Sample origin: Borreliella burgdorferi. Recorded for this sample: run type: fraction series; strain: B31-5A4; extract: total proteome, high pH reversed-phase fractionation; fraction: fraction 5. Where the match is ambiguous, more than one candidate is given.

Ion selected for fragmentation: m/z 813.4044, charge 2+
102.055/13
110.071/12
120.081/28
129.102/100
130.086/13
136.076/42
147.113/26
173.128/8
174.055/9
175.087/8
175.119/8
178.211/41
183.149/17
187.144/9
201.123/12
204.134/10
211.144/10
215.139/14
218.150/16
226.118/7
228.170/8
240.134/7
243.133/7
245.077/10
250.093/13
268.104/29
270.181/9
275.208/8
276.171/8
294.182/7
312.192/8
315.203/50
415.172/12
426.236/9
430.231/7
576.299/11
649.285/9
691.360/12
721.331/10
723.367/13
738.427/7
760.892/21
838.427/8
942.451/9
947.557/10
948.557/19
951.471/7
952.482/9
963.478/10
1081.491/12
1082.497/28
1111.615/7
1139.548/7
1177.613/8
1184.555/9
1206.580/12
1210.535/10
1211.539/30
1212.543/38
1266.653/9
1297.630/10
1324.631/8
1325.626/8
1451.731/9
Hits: none found
Neutral mass: 1624.794 Da